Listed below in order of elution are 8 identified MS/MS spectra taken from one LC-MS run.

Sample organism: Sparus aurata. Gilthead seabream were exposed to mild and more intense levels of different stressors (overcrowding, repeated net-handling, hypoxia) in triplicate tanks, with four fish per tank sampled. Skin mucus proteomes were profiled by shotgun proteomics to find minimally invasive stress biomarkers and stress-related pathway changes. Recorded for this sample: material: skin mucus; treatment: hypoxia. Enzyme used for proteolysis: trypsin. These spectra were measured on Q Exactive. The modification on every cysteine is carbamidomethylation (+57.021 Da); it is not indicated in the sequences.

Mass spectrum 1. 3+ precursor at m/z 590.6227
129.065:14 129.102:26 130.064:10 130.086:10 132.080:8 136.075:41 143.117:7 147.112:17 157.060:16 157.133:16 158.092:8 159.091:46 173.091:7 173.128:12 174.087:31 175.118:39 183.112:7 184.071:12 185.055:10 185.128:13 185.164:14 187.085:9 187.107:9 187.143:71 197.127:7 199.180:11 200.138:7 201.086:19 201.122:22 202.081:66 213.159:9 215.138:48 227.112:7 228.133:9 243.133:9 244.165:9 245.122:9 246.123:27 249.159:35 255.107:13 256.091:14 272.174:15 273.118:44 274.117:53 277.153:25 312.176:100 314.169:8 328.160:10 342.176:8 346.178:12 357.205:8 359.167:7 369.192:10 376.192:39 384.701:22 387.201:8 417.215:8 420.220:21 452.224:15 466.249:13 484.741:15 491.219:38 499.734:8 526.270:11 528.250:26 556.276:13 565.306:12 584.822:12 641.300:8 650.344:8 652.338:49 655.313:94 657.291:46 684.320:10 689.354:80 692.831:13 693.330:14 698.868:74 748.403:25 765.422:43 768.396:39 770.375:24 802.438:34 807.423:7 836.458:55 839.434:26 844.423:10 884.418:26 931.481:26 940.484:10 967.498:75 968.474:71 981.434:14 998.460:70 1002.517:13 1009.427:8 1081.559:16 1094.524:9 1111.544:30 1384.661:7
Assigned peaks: [(175.118, "y1+"), (312.176, "y2+"), (528.250, "y4+"), (657.291, "y5+"), (770.375, "y6+"), (884.418, "y7+"), (998.460, "y8+"), (499.734, "y8++"), (1111.544, "y9+"), (556.276, "y9++"), (1384.661, "y11+"), (692.831, "y11++"), (202.081, "b2+"), (273.118, "b3+"), (158.092, "y1-NH3+"), (981.434, "y8-NH3+"), (491.219, "y8-NH3++"), (1094.524, "y9-NH3+"), (684.320, "y11-NH3++"), (184.071, "b2-H2O+"), (185.055, "b2-NH3+"), (255.107, "b3-H2O+"), (256.091, "b3-NH3+"), (641.300, "b6-H2O+"), (174.087, "a2+"), (245.122, "a3+"), (342.176, "internal INN"), (369.192, "internal ISW-H2O"), (387.201, "internal ISW"), (159.091, "imm. W"), (693.330, "y11++ 13C")]
Match: NSAISWINNLETDHR - 99%

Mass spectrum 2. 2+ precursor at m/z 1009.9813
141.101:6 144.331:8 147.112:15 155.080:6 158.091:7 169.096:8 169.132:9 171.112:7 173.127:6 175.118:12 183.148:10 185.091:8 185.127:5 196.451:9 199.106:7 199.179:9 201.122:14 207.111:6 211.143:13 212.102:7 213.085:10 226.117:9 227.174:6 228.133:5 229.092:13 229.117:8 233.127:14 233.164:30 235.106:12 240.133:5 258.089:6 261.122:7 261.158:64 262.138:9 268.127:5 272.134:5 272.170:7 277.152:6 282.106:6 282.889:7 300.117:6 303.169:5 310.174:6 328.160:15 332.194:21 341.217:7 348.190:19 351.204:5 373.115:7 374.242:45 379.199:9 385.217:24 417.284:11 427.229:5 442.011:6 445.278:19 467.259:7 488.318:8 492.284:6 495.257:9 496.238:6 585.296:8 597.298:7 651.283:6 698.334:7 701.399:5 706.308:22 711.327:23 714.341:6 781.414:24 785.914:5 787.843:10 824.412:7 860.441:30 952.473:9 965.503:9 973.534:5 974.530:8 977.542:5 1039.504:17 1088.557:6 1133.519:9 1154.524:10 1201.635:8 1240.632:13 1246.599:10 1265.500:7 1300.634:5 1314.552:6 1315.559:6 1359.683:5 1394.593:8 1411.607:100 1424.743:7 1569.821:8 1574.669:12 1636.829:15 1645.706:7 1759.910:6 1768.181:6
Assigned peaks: [(147.112, "y1+"), (262.138, "y2+"), (496.238, "y4+"), (711.327, "y6+"), (824.412, "y7+"), (952.473, "y9+"), (1039.504, "y10+"), (1154.524, "y11+"), (1314.552, "y12+"), (1411.607, "y13+"), (706.308, "y13++"), (1574.669, "y14+"), (787.843, "y14++"), (1645.706, "y15+"), (261.158, "b2+"), (374.242, "b3+"), (445.278, "b4+"), (1394.593, "y13-NH3+"), (233.164, "a2+"), (417.284, "a4+"), (332.194, "internal FLA"), (348.190, "internal LAY"), (373.115, "internal PCD"), (495.257, "internal FLAY"), (1315.559, "y12+ 13C")]
Match: LFLAYPCDSGALSQSFDK - 99%

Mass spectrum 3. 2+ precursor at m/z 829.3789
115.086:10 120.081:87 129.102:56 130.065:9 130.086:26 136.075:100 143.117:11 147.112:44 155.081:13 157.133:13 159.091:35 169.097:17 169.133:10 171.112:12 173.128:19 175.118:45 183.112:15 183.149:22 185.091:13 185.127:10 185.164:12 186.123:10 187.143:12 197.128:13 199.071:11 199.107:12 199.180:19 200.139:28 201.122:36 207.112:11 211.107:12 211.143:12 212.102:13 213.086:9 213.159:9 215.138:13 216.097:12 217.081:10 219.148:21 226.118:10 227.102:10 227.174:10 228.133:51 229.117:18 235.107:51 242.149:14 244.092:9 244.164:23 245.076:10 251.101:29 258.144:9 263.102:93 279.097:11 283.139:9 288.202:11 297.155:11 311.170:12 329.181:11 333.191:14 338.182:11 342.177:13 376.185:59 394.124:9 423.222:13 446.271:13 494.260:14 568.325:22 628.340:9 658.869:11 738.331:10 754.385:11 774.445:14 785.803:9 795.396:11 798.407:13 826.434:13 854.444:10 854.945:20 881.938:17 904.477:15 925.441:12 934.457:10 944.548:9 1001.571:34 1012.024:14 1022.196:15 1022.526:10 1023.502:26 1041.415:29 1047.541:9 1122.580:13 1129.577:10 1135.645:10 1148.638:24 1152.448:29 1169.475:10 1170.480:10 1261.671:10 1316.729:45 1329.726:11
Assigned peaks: [(147.112, "y1+"), (423.222, "y3+"), (494.260, "y4+"), (738.331, "y6+"), (1041.415, "y9+"), (1169.475, "y10+"), (263.102, "b2+"), (376.185, "b3+"), (129.102, "y1-H2O+"), (130.086, "y1-NH3+"), (258.144, "y2-H2O+"), (1152.448, "y10-NH3+"), (235.107, "a2+"), (120.081, "imm. F"), (1170.480, "y10+ 13C")]
Match: DFLIQGMDEDAFEK - 90%

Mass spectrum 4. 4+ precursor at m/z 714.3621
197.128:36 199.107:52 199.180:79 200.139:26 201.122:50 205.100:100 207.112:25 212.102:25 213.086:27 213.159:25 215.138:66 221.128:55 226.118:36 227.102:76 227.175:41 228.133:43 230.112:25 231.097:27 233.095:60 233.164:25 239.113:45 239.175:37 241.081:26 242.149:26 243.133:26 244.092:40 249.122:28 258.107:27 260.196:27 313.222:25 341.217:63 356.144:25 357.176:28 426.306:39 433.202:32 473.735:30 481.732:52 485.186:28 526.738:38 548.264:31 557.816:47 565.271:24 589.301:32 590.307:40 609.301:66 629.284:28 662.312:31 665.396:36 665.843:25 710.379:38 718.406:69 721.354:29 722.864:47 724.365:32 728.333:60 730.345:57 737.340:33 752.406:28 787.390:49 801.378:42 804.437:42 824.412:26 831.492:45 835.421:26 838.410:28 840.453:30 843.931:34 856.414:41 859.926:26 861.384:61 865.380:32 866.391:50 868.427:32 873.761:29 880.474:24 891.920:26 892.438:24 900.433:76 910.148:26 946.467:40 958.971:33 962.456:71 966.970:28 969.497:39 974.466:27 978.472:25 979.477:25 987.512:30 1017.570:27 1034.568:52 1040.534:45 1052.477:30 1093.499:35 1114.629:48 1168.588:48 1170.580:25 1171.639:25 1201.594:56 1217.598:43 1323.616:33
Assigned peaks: [(840.453, "y7+"), (987.512, "y8+"), (1217.598, "y10+"), (609.301, "y10++"), (665.843, "y11++"), (722.864, "y12++"), (787.390, "y13++"), (843.931, "y14++"), (958.971, "y16++"), (341.217, "b4+"), (1168.588, "b11+"), (969.497, "y8-H2O+"), (835.421, "y14-NH3++"), (313.222, "a4+")]
Match: GLLGLPEEETELENLTEFNTAHNKR - 90%
Probable second peptide in the scan: TMLVTHMQDLQEVTQDLHYENFR/4 at m/z 712.84, with b2+ 233.095, y4+ 565.271, y5+ 728.333, y7+ 978.472, y8+ 1093.499

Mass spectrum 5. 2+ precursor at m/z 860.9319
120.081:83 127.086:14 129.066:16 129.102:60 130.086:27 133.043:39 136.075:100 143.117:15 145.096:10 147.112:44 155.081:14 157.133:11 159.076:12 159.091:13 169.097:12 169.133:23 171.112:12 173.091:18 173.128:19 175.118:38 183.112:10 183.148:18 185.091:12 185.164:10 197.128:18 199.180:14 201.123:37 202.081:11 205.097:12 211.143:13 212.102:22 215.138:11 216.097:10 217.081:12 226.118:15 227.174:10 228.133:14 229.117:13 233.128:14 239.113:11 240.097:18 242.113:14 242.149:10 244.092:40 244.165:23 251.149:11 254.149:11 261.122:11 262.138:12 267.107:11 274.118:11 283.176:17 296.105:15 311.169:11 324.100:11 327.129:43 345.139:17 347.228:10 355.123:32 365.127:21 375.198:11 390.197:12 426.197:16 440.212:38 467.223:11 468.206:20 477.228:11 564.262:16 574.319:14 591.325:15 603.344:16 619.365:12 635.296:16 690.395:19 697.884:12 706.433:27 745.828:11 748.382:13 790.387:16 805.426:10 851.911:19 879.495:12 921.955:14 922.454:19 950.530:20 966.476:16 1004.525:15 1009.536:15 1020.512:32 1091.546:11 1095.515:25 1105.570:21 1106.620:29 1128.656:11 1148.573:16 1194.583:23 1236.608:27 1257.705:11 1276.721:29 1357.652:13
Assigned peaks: [(147.112, "y1+"), (262.138, "y2+"), (390.197, "y3+"), (574.319, "y5+"), (790.387, "y7+"), (1004.525, "y9+"), (1105.570, "y10+"), (1236.608, "y11+"), (129.102, "y1-H2O+"), (130.086, "y1-NH3+"), (239.113, "b2-H2O+"), (240.097, "b2-NH3+"), (355.123, "b3-NH3+"), (467.223, "b4-H2O+"), (468.206, "b4-NH3+"), (851.911, "p-H2O++")]
Match: QQDIMTTLTDAIQDK - 90%

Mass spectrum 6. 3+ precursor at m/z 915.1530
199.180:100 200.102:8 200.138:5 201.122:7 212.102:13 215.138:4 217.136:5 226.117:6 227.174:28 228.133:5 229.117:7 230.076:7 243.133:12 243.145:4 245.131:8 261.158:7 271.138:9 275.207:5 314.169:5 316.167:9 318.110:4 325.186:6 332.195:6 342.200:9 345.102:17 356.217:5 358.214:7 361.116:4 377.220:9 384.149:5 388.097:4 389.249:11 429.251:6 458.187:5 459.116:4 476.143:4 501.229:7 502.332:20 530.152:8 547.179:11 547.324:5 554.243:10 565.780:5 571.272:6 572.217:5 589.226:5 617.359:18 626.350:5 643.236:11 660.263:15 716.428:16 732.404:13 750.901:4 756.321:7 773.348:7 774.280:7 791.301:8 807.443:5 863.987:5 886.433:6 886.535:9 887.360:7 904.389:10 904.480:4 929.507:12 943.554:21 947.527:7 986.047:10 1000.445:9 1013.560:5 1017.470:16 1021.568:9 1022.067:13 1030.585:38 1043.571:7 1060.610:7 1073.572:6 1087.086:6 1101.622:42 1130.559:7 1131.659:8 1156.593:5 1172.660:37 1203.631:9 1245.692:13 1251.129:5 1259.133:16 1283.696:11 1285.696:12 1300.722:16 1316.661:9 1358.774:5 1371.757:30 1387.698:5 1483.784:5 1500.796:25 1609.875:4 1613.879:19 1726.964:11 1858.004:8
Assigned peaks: [(275.207, "y2+"), (389.249, "y3+"), (502.332, "y4+"), (617.359, "y5+"), (716.428, "y6+"), (886.535, "y8+"), (943.554, "y9+"), (1030.585, "y10+"), (1101.622, "y11+"), (1172.660, "y12+"), (1300.722, "y13+"), (1371.757, "y14+"), (1500.796, "y15+"), (750.901, "y15++"), (1613.879, "y16+"), (807.443, "y16++"), (1726.964, "y17+"), (863.987, "y17++"), (1858.004, "y18+"), (929.507, "y18++"), (986.047, "y19++"), (1021.568, "y20++"), (1087.086, "y21++"), (1259.133, "y24++"), (227.174, "b2+"), (342.200, "b3+"), (571.272, "b5+"), (773.348, "b7+"), (886.433, "b8+"), (1017.470, "b9+"), (1130.559, "b10+"), (1013.560, "y10-NH3+"), (1283.696, "y13-NH3+"), (554.243, "b5-NH3+"), (756.321, "b7-NH3+"), (1000.445, "b9-NH3+"), (199.180, "a2+"), (200.102, "internal AQ"), (200.138, "internal LN-CO"), (201.122, "internal ID-CO"), (215.138, "internal LE-CO"), (217.136, "internal LM-CO"), (228.133, "internal LN"), (229.117, "internal ID"), (230.076, "internal DN"), (243.133, "internal LE"), (243.145, "internal NK"), (245.131, "internal LM"), (271.138, "internal AQA"), (314.169, "internal LEA"), (316.167, "internal MAL"), (318.110, "internal DMA"), (345.102, "internal DND"), (356.217, "internal LLE"), (358.214, "internal LML"), (361.116, "internal NDM"), (429.251, "internal ALML"), (458.187, "internal IDND"), (476.143, "internal DNDM"), (1022.067, "y20++ 13C")]
Match: LIDNDMALMLLEAQAASGGIVDLNKK - 99%

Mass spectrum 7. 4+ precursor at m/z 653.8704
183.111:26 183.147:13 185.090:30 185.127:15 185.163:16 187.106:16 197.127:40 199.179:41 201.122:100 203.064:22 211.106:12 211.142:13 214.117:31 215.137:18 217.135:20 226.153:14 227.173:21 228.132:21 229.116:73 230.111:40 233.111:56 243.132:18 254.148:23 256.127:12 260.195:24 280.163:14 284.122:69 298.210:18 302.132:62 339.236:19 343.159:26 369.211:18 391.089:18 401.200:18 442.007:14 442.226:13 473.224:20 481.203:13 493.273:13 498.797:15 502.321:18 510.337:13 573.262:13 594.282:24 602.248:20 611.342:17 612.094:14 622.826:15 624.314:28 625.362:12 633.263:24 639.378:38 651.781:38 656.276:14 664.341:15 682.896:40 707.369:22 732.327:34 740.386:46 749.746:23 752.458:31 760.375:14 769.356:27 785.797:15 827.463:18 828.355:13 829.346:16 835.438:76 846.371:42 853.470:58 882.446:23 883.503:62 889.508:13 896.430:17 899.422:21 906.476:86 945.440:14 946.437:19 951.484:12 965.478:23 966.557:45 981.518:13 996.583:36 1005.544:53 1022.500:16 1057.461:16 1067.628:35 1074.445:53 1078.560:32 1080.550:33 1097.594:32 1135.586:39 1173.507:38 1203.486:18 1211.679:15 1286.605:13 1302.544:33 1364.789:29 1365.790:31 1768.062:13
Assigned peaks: [(260.195, "y2+"), (502.321, "y4+"), (639.378, "y5+"), (752.458, "y6+"), (883.503, "y7+"), (996.583, "y8+"), (498.797, "y8++"), (1067.628, "y9+"), (1364.789, "y12+"), (682.896, "y12++"), (611.342, "y23++++"), (1078.560, "b11+"), (1135.586, "b12+"), (625.362, "y11-H2O++"), (853.470, "y16-NH3++"), (1365.790, "y12+ 13C")]
Match: IGPVLSVSHGMGIPSIAIMLHELIK - 90%

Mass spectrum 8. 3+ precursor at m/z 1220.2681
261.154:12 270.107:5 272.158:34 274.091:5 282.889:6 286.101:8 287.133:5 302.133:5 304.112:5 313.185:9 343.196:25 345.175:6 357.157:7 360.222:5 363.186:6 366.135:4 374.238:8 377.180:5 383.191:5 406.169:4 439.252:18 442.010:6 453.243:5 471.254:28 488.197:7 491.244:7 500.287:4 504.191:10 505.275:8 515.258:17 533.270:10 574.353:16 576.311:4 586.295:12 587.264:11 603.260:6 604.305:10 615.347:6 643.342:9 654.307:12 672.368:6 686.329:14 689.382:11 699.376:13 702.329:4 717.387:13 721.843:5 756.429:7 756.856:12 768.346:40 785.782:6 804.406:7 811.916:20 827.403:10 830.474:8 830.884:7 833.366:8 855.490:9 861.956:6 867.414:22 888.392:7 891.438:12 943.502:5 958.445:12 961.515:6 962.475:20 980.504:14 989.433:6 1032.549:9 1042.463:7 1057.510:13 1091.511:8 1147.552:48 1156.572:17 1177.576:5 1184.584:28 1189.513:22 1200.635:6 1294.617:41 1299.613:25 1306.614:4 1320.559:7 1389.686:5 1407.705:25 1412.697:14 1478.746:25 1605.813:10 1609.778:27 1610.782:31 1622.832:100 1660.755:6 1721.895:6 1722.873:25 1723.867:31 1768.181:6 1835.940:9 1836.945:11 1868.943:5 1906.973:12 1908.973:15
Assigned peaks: [(363.186, "y3+"), (491.244, "y4+"), (654.307, "y5+"), (768.346, "y6+"), (867.414, "y7+"), (980.504, "y8+"), (1184.584, "y10+"), (1299.613, "y11+"), (1412.697, "y12+"), (1622.832, "y14+"), (811.916, "y14++"), (1721.895, "y15+"), (272.158, "b3+"), (343.196, "b4+"), (471.254, "b5+"), (827.403, "b8+"), (958.445, "b9+"), (1057.510, "b10+"), (1156.572, "b11+"), (345.175, "y3-H2O+"), (1605.813, "y14-NH3+"), (453.243, "b5-H2O+"), (286.101, "internal SDT-H2O"), (302.133, "internal VSD"), (304.112, "internal SDT"), (313.185, "internal LAQ"), (357.157, "internal PQM"), (406.169, "internal NYQ"), (439.252, "internal PLLD"), (488.197, "internal PQMM"), (587.264, "internal PQMMV"), (643.342, "internal PLLDGF"), (686.329, "internal PQMMVV")]
Match: SALAQPQMMVVSDTAEMFVPLLDGFLVNYQESK - 99%
Probable second peptide in the scan: ATGFGVALLMALFGQASDDSLLNK/2 at m/z 1220.13, with y2+ 261.154, y3+ 374.238, b4+ 377.180, b6+ 533.270, y5+ 574.353, b7+ 604.305, y6+ 689.382, b8+ 717.387, y7+ 804.406, b9+ 830.474, y8+ 891.438, b10+ 961.515, y9+ 962.475, b11+ 1032.549, y11+ 1147.552, y12+ 1294.617, y13+ 1407.705, y14+ 1478.746, y15+ 1609.778, y16+ 1722.873, y17+ 1835.940, y18+ 1906.973